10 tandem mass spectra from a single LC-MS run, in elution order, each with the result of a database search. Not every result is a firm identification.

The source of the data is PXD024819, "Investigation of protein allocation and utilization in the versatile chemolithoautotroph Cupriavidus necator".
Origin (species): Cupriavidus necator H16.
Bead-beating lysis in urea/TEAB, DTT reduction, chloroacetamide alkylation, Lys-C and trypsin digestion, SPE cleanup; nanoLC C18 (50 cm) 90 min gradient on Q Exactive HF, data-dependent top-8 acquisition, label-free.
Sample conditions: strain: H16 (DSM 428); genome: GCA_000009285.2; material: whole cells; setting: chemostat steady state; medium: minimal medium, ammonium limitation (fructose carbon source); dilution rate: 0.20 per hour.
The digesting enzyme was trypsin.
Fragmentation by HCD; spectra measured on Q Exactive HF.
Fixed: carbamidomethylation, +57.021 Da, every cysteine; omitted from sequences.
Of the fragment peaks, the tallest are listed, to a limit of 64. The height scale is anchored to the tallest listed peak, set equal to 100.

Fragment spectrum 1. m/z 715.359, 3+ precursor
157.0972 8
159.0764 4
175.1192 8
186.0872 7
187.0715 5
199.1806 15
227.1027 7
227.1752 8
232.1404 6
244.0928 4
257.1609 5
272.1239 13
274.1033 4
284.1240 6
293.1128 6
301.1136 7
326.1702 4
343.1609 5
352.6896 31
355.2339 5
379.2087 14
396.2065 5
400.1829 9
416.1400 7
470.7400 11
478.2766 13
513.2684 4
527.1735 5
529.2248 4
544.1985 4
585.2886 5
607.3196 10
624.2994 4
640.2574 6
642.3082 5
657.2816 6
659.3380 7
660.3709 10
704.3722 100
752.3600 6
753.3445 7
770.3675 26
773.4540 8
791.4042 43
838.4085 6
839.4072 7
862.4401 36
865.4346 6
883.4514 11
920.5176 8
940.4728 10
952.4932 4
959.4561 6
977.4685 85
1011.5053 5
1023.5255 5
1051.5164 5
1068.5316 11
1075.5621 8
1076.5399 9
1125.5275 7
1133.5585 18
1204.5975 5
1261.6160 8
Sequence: LLQDN[Deamidated]GQIGAGVDASPEVFGR
ID confidence: very high, 98%
Source protein: Large ribosomal subunit protein uL4 (rplD, Q0K620) | Neutral mass: 2143.055 Da
Fragment assignments: 157.0972: int. GV | 159.0764: int. AS | 175.1192: y1+ | 186.0872: int. GQ | 187.0715: int. DA | 199.1806: a2+ | 227.1027: int. PE | 227.1752: b2+ | 232.1404: y2+ | 244.0928: int. QD | 272.1239: int. GVD | 274.1033: int. DAS | 301.1136: int. N[Deamidated]GQ | 326.1702: int. PEV | 343.1609: int. AGVD | 352.6896: y6++ | 355.2339: b3+ | 379.2087: y3+ | 396.2065: y7++ | 416.1400: int. QDN[Deamidated]G | 478.2766: y4+ | 585.2886: b5+ | 607.3196: y5+ | 624.2994: b6-H2O+ | 642.3082: b6+ | 704.3722: y6+ | 752.3600: b7-H2O+ | 753.3445: b7-NH3+ | 770.3675: b7+ | 791.4042: y7+ | 862.4401: y8+ | 865.4346: b8-H2O+ | 883.4514: b8+ | 940.4728: b9+ | 959.4561: y19++ | 977.4685: y9+ | 1011.5053: b10+ | 1068.5316: b11+ | 1076.5399: y10+ | 1133.5585: y11+ | 1204.5975: y12+ | 1261.6160: y13+

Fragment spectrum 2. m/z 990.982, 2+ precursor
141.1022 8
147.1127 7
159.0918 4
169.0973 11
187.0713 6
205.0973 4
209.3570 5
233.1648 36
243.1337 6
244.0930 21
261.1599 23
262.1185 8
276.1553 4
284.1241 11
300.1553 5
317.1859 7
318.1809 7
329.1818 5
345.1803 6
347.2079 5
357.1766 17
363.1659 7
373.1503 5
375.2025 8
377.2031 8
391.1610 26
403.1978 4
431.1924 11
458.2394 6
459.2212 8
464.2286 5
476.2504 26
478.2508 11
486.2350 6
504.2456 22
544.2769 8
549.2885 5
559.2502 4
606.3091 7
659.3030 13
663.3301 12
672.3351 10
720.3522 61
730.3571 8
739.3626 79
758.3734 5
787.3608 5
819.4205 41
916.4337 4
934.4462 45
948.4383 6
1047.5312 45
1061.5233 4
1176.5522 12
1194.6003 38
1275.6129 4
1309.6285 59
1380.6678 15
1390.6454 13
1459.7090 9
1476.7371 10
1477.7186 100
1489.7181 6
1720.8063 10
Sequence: LFGGEPAN[Deamidated]FLDVGGGATTEK
ID confidence: very high, 99%
Source protein: Succinate--CoA ligase [ADP-forming] subunit beta (sucC, Q0KE75) | Neutral mass: 1979.949 Da
Fragment assignments: 141.1022: int. PA-CO | 147.1127: y1+ | 169.0973: int. PA | 187.0713: int. GE | 205.0973: int. FG | 233.1648: a2+ | 244.0930: int. GGE | 261.1599: b2+ | 262.1185: int. FGG | 276.1553: y2+ | 284.1241: int. GEP | 318.1809: b3+ | 347.2079: a4+ | 375.2025: b4+ | 377.2031: y3+ | 391.1610: int. FGGE | 431.1924: int. PAN[Deamidated]F | 476.2504: a5+ | 478.2508: y4+ | 486.2350: b5-H2O+ | 504.2456: b5+ | 544.2769: int. PAN[Deamidated]FL | 549.2885: y5+ | 606.3091: y6+ | 659.3030: int. PAN[Deamidated]FLD | 663.3301: y7+ | 672.3351: b7+ | 720.3522: y8+ | 730.3571: y15-H2O++ | 739.3626: y15++ | 787.3608: b8+ | 819.4205: y9+ | 1194.6003: y12+ | 1309.6285: y13+ | 1380.6678: y14+ | 1459.7090: y15-H2O+ | 1477.7186: y15+ | 1720.8063: y18+

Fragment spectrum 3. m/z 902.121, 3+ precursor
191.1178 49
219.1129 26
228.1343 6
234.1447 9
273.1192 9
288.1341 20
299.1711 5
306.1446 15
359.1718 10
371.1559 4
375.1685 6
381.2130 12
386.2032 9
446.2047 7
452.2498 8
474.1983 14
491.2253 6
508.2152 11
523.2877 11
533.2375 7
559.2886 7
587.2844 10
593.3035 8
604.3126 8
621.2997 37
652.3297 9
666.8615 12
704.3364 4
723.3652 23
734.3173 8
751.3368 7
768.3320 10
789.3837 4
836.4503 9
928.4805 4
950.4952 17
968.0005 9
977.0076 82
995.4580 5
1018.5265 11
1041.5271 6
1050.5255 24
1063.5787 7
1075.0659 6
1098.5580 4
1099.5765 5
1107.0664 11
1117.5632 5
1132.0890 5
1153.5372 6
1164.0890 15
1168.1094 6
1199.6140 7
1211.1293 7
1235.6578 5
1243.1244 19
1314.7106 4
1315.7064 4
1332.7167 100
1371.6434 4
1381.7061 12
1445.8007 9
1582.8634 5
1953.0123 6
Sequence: AFSANLM[Oxidation]PGTDHLPATLNIAEAAFSK picked at isotope +1
ID confidence: very high, 99%
Source protein: Aspartate aminotransferase family protein (aptA, Q0KEZ8) | Neutral mass: 2703.341 Da (M+1 peak)
Fragment assignments: 191.1178: a2+ | 219.1129: b2+ | 228.1343: int. NL | 234.1447: y2+ | 273.1192: int. SAN | 288.1341: b3-H2O+ | 299.1711: int. ANL | 306.1446: b3+ | 359.1718: b4-H2O+ | 371.1559: int. PGTD | 375.1685: int. NLM[Oxidation] | 381.2130: y3+ | 386.2032: int. SANL | 446.2047: int. ANLM[Oxidation] | 452.2498: y4+ | 474.1983: b5-NH3+ | 491.2253: b5+ | 508.2152: int. PGTDH | 523.2877: y5+ | 587.2844: b6-NH3+ | 604.3126: b6+ | 621.2997: int. PGTDHL | 652.3297: y6+ | 666.8615: y13++ | 723.3652: y7+ | 734.3173: b7-NH3+ | 836.4503: y8+ | 928.4805: y18++ | 950.4952: y9+ | 968.0005: y19-H2O++ | 977.0076: y19++ | 1018.5265: y20-CH4SO++ | 1041.5271: y20-H2O++ | 1050.5255: y20++ | 1063.5787: y10+ | 1075.0659: y21-CH4SO++ | 1098.5580: y21-NH3++ | 1107.0664: y21++ | 1132.0890: y22-CH4SO++ | 1164.0890: y22++ | 1199.6140: y23++ | 1211.1293: y24-CH4SO++ | 1235.6578: y12+ | 1243.1244: y24++ | 1314.7106: y13-H2O+ | 1315.7064: y13-H2O+ 13C | 1332.7167: y13+ | 1371.6434: b13+ | 1445.8007: y14+ | 1582.8634: y15+ | 1953.0123: y19+

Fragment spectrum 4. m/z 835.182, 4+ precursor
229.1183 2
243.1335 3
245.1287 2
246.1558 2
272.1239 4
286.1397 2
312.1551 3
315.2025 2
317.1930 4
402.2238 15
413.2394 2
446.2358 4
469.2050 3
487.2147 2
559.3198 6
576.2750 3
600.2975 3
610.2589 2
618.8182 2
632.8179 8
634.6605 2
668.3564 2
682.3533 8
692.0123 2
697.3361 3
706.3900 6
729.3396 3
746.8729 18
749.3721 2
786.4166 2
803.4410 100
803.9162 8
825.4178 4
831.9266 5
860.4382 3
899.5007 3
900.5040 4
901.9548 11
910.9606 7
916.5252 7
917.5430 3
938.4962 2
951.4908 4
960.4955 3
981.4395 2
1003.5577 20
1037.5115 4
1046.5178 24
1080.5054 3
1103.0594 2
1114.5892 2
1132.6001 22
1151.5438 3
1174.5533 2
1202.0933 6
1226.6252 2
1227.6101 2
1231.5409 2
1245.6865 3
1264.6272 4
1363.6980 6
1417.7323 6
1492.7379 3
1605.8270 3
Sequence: GAAASHDGKADVALVEIGGTVGDIESLPFLEAAR picked at isotope +1
ID confidence: very high, 99%
Source protein: CTP synthase (pyrG, Q0KCE5) | Neutral mass: 3336.699 Da (M+1 peak)
Fragment assignments: 229.1183: int. VE | 243.1335: int. EI | 245.1287: int. PF | 246.1558: y2+ | 272.1239: int. VGD | 286.1397: int. ADV | 317.1930: y3+ | 402.2238: y7++ | 413.2394: int. ALVE | 446.2358: y4+ | 559.3198: y5+ | 576.2750: b13++ | 610.2589: b7+ | 632.8179: b14++ | 682.3533: b15++ | 706.3900: y6+ | 746.8729: b16++ | 786.4166: y7-NH3+ | 803.4410: y7+ | 831.9266: b18++ | 860.4382: b19++ | 899.5007: y8-NH3+ | 900.5040: y8-NH3+ 13C | 901.9548: b20-H2O++ | 910.9606: b20++ | 916.5252: y8+ | 951.4908: b21-H2O++ | 960.4955: b21++ | 981.4395: b11+ | 1003.5577: y9+ | 1037.5115: b23-H2O++ | 1046.5178: b23++ | 1080.5054: b12+ | 1103.0594: b24++ | 1114.5892: y10-H2O+ | 1132.6001: y10+ | 1151.5438: b13+ | 1202.0933: b26-H2O++ | 1245.6865: y11+ | 1264.6272: b14+ | 1363.6980: b15+ | 1417.7323: y13+ | 1492.7379: b16+ | 1605.8270: b17+

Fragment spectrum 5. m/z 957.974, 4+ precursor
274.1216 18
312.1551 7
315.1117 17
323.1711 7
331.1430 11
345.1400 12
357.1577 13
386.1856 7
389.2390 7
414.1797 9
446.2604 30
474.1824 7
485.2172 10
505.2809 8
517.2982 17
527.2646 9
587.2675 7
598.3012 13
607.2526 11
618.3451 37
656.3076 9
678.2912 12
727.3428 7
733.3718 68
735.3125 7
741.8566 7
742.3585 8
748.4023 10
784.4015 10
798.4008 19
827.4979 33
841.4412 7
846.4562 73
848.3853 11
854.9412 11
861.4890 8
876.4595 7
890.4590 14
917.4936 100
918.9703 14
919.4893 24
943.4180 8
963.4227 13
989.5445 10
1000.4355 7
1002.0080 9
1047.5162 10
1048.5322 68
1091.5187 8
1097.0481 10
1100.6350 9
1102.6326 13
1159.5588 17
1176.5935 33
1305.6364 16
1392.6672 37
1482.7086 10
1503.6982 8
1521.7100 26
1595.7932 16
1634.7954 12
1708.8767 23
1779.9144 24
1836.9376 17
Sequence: LCGFEAGLDKPFFLIAGPCVIESEQMALDTAGELK picked at isotope +2
ID confidence: very high, 99%
Source protein: 2-dehydro-3-deoxyphosphooctonate aldolase (kdsA, Q0KCE4) | Neutral mass: 3827.867 Da (M+2 peak)
Fragment assignments: 274.1216: b2+ | 315.1117: int. GPC | 331.1430: b3+ | 345.1400: int. SEQ | 357.1577: int. PCV | 389.2390: y3+ | 414.1797: int. GPCV | 446.2604: y4+ | 474.1824: int. ESEQ | 505.2809: int. PFFL | 517.2982: y5+ | 607.2526: b5+ | 618.3451: y6+ | 678.2912: b6+ | 733.3718: y7+ | 735.3125: b7+ | 741.8566: b13++ | 742.3585: b13++ 13C | 798.4008: b14++ | 846.4562: y8+ | 854.9412: b15++ | 890.4590: b16++ | 917.4936: y9+ | 918.9703: b17++ | 963.4227: b9+ | 1047.5162: b19++ | 1048.5322: y10+ | 1091.5187: b10+ | 1097.0481: b20++ | 1159.5588: y11-NH3+ | 1176.5935: y11+ | 1305.6364: y12+ | 1392.6672: y13+ | 1482.7086: b13+ | 1503.6982: y14-H2O+ | 1521.7100: y14+ | 1595.7932: b14+ | 1634.7954: y15+ | 1708.8767: b15+ | 1779.9144: b16+ | 1836.9376: b17+

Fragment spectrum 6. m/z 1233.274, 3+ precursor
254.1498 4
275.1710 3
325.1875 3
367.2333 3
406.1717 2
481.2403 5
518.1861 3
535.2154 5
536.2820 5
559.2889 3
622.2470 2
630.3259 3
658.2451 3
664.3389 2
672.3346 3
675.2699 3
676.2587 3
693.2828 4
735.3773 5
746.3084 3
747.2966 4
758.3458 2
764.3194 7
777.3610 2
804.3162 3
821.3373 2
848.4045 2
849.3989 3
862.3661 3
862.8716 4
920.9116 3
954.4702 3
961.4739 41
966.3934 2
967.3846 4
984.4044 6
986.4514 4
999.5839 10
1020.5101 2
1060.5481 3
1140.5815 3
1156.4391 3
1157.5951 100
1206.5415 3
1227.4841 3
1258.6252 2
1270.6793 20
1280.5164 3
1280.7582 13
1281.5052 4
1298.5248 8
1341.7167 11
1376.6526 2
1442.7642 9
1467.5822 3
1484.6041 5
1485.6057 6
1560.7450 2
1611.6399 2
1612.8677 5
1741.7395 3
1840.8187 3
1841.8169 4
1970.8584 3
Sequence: QNYESAAGYGDAAWGSLVELGLTALPVPEAQGGFAGK picked at isotope +3
ID confidence: very high, 99%
Source protein: Acyl-CoA dehydrogenase (H16_A1068, Q0KCR2) | Neutral mass: 3696.800 Da (M+3 peak)
Fragment assignments: 275.1710: y3+ | 406.1717: b3+ | 481.2403: y10++ | 518.1861: b4-NH3+ | 535.2154: b4+ | 536.2820: y6+ | 622.2470: b5+ | 664.3389: y7+ | 675.2699: b6-H2O+ | 676.2587: b6-NH3+ | 693.2828: b6+ | 735.3773: y8+ | 746.3084: b7-H2O+ | 747.2966: b7-NH3+ | 764.3194: b7+ | 804.3162: b8-NH3+ | 821.3373: b8+ | 961.4739: y10+ | 966.3934: b9-H2O+ | 967.3846: b9-NH3+ | 984.4044: b9+ | 1060.5481: y11+ | 1157.5951: y12+ | 1227.4841: b12+ | 1270.6793: y13+ | 1280.5164: b13-H2O+ | 1281.5052: b13-NH3+ | 1298.5248: b13+ | 1341.7167: y14+ | 1442.7642: y15+ | 1467.5822: b14-NH3+ | 1484.6041: b14+ | 1485.6057: b14+ 13C | 1611.6399: b16-NH3+ | 1612.8677: y17+ | 1741.7395: b17+ | 1840.8187: b18+ | 1841.8169: b18+ 13C

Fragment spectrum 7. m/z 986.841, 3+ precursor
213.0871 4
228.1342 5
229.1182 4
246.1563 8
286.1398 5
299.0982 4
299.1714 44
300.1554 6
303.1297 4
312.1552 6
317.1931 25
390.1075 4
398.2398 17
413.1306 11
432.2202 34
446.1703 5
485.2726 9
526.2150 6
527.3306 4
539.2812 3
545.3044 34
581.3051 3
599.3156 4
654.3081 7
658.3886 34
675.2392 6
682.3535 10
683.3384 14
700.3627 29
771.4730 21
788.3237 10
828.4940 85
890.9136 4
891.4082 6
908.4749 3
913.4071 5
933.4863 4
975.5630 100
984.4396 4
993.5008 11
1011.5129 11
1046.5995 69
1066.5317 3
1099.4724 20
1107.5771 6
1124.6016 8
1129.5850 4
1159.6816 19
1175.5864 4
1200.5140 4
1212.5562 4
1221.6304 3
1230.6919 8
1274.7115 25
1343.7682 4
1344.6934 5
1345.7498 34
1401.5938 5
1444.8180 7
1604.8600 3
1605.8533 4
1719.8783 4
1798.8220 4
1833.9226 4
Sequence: GIQVSNTPDVLNDCVADLAFGLLLDAAR picked at isotope +1
ID confidence: very high, 99%
Source protein: 2-hydroxyacid dehydrogenase (H16_A0679, Q0KDU4) | Neutral mass: 2957.501 Da (M+1 peak)
Fragment assignments: 213.0871: int. PD | 228.1342: int. QV | 229.1182: int. DL | 246.1563: y2+ | 286.1398: int. VAD | 299.1714: b3+ | 300.1554: int. ADL | 303.1297: int. SNT | 312.1552: int. PDV | 317.1931: y3+ | 390.1075: int. NDC | 398.2398: b4+ | 432.2202: y4+ | 446.1703: int. DCVA | 485.2726: b5+ | 539.2812: int. PDVLN | 545.3044: y5+ | 581.3051: b6-H2O+ | 599.3156: b6+ | 654.3081: int. PDVLND | 658.3886: y6+ | 682.3535: b7-H2O+ | 683.3384: b7-NH3+ | 700.3627: b7+ | 771.4730: y7+ | 828.4940: y8+ | 975.5630: y9+ | 993.5008: b10-H2O+ | 1011.5129: b10+ | 1046.5995: y10+ | 1107.5771: b11-NH3+ | 1124.6016: b11+ | 1129.5850: y21++ | 1159.6816: y11+ | 1274.7115: y12+ | 1345.7498: y13+ | 1444.8180: y14+ | 1604.8600: y15+ | 1605.8533: y15+ 13C | 1719.8783: y16+ | 1798.8220: b17+ | 1833.9226: y17+

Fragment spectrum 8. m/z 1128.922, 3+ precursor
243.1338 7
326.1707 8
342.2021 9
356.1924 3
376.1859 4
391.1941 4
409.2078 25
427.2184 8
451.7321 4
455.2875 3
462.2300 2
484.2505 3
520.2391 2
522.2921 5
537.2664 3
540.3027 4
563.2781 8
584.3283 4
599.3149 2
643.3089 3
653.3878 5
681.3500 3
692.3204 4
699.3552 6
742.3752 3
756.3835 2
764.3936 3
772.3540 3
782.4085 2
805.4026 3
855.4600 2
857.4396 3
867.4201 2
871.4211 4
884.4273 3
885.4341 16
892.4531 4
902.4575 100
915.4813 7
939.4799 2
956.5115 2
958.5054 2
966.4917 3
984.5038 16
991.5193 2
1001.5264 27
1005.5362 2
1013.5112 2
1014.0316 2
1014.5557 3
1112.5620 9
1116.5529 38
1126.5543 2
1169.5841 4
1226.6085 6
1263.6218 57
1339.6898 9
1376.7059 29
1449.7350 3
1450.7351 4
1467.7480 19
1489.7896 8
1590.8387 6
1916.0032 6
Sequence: LEVLEDWVQGGLQPDLTLLFDVPLETASER picked at isotope +2
ID confidence: very high, 99%
Source protein: Thymidylate kinase (tmk, Q0KBC0) | Neutral mass: 3383.744 Da (M+2 peak)
Fragment assignments: 243.1338: b2+ | 326.1707: int. PDL | 342.2021: b3+ | 356.1924: int. QGGL | 376.1859: int. LFD | 391.1941: y3+ | 427.2184: int. PDLT | 451.7321: y8++ | 455.2875: b4+ | 462.2300: y4+ | 540.3027: int. PDLTL | 563.2781: y5+ | 584.3283: b5+ | 653.3878: int. PDLTLL | 681.3500: b6-H2O+ | 692.3204: y6+ | 699.3552: b6+ | 805.4026: y7+ | 857.4396: a7+ | 867.4201: b7-H2O+ | 885.4341: b7+ | 902.4575: y8+ | 956.5115: a8+ | 958.5054: y17++ | 966.4917: b8-H2O+ | 984.5038: b8+ | 1001.5264: y9+ | 1112.5620: b9+ | 1116.5529: y10+ | 1169.5841: b10+ | 1226.6085: b11+ | 1263.6218: y11+ | 1339.6898: b12+ | 1376.7059: y12+ | 1449.7350: b13-H2O+ | 1450.7351: b13-H2O+ 13C | 1467.7480: b13+ | 1489.7896: y13+ | 1590.8387: y14+ | 1916.0032: y17+

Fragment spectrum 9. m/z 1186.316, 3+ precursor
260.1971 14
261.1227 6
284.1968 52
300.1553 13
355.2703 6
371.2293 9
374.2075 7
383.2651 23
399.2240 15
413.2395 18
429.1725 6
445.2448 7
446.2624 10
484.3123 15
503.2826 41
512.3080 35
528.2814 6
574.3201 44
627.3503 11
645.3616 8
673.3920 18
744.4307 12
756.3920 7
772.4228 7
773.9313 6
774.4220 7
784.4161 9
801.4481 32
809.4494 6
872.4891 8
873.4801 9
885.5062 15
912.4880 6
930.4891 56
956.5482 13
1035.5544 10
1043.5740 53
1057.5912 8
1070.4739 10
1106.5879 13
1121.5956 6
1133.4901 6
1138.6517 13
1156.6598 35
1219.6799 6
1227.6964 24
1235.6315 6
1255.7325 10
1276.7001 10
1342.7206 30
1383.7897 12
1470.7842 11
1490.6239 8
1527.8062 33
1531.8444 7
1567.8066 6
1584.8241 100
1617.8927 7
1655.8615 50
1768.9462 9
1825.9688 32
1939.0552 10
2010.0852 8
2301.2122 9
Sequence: GLIVEPYLATVVGAYALGLAGGQDALLEQVAGGELK picked at isotope +1
ID confidence: very high, 99%
Source protein: Acyl-CoA dehydrogenase (H16_A1068, Q0KCR2) | Neutral mass: 3555.926 Da (M+1 peak)
Fragment assignments: 260.1971: y2+ | 261.1227: int. PY | 284.1968: b3+ | 300.1553: int. DAL | 355.2703: a4+ | 371.2293: y3-H2O+ | 374.2075: int. PYL | 383.2651: b4+ | 413.2395: int. DALL | 445.2448: int. PYLA | 446.2624: y4+ | 484.3123: a5+ | 503.2826: y5+ | 512.3080: b5+ | 574.3201: y6+ | 645.3616: int. PYLATV | 673.3920: y7+ | 744.4307: a7+ | 772.4228: b7+ | 784.4161: y8-NH3+ | 801.4481: y8+ | 885.5062: b8+ | 912.4880: y9-H2O+ | 930.4891: y9+ | 956.5482: b9+ | 1043.5740: y10+ | 1057.5912: b10+ | 1138.6517: b11-H2O+ | 1156.6598: b11+ | 1227.6964: y12+ | 1255.7325: b12+ | 1342.7206: y13+ | 1383.7897: b14+ | 1470.7842: y14+ | 1527.8062: y15+ | 1567.8066: y16-NH3+ | 1584.8241: y16+ | 1617.8927: b16+ | 1655.8615: y17+ | 1768.9462: y18+ | 1825.9688: y19+ | 1939.0552: y20+ | 2010.0852: y21+ | 2301.2122: y24+

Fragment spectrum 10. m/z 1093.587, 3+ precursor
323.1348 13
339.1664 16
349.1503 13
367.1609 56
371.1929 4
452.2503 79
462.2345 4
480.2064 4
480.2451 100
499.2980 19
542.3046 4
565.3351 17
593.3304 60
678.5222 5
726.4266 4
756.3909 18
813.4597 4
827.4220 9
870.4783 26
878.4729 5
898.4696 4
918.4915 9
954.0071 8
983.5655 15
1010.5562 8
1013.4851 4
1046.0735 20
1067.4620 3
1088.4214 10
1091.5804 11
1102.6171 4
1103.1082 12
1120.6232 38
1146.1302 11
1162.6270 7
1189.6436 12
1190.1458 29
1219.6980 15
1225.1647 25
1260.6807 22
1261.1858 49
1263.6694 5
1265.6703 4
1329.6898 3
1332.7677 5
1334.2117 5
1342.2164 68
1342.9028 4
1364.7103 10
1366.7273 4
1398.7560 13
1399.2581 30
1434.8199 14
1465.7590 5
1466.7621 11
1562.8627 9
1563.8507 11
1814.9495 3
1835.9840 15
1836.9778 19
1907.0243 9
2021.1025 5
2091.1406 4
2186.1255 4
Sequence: VAAETLCNTGLVVLAGEITTTANVDYIQIAR picked at isotope +2
ID confidence: low, 50%
Runners-up: VAAETLCN[Deamidated]TGLVVLAGEITTTANVDYIQIAR picked at isotope +1 (very low, 10%)
Neutral mass: 3277.739 Da (M+2 peak)
Fragment assignments, taking the likeliest candidate: 371.1929: b4+ | 878.4729: y7+ | 918.4915: y17++ | 1091.5804: y9+ | 1162.6270: y10+ | 1263.6694: y11+ | 1364.7103: y12+ | 1465.7590: y13+ | 1466.7621: y13+ 13C | 1835.9840: y17+ | 1836.9778: y17+ 13C | 2186.1255: b22+